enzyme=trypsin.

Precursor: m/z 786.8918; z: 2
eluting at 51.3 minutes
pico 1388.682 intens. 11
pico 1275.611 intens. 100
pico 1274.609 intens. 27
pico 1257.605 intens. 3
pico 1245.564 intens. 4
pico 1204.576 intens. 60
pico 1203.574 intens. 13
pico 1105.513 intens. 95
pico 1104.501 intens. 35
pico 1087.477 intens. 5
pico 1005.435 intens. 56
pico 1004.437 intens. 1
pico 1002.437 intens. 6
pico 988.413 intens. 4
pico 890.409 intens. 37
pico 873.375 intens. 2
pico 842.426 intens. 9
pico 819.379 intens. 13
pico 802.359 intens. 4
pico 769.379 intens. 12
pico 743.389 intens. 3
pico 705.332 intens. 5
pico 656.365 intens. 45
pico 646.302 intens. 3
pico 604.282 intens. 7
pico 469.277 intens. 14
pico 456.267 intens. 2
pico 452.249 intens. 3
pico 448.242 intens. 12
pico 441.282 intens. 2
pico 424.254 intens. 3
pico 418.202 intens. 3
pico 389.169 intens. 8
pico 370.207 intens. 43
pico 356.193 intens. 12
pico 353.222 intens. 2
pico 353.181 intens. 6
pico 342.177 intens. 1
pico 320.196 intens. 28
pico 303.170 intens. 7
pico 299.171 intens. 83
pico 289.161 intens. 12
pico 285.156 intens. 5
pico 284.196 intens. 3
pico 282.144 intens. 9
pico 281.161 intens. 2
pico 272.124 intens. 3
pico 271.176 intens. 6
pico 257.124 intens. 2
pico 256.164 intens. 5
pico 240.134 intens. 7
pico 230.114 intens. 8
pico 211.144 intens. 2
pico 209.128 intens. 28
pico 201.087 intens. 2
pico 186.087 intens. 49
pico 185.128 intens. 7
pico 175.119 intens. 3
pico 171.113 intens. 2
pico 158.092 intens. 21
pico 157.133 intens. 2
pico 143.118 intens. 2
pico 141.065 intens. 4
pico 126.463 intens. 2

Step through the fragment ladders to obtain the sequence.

The neutral mass is 1571.769 Da for the 2+ precursor at m/z 786.8918.

The y series goes from the C-terminus, and its starting value is water plus a proton (19.018):
y1 175.119: +156.101 = R
y? 289.161: +114.042 = perhaps N, or G + G
y? 418.202: +129.041 = E
y? 604.282: +186.080 = W
y? 705.332: +101.050 = T
y? 819.379: +114.047 = N
y? 890.409: +71.030 = A
y? 1005.435: +115.026 = D
y? 1104.501: +99.066 = V
y? 1203.574: +99.073 = V
y? 1274.609: +71.035 = A
Last y -> MH+ (whole peptide): 298.17 = an unassigned stretch

The b ladder begins at 1.007 (a proton) and is read from the N-terminus:
b2 186.087: +185.080 = a gap, perhaps A + N, or G + Q
b3 299.171: +113.084 = L/I
b4 370.207: +71.036 = A
b5 469.277: +99.070 = V

Reading, N- to C-terminus: [gap 185.080]LAVVDANTWE[gap 114.042]R (unresolved stretches are given as masses). Each L may be isoleucine.

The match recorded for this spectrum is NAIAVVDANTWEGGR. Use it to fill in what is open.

185.080: NA, 185.080 by calculation
114.042: GG, 114.043 by calculation
Whole peptide: calculated 1571.769 Da, measured 1571.769.

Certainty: secure, 99%
Fragment assignments: 143.118 -> int(AV-CO), 157.133 -> int(AI-CO), 158.092 -> a2, 171.113 -> int(AV), 175.119 -> y1, 185.128 -> int(AI), 186.087 -> b2, 256.164 -> int(AIA), 271.176 -> a3, 281.161 -> b3-H2O, 282.144 -> b3-NH3, 284.196 -> int(IAV), 289.161 -> y3, 299.171 -> b3, 353.181 -> b4-NH3, 370.207 -> b4, 418.202 -> y4, 441.282 -> a5, 452.249 -> b5-NH3, 469.277 -> b5, 604.282 -> y5, 705.332 -> y6, 819.379 -> y7, 873.375 -> y8-NH3, 890.409 -> y8, 988.413 -> y9-NH3, 1005.435 -> y9, 1087.477 -> y10-NH3, 1104.501 -> y10, 1203.574 -> y11, 1274.609 -> y12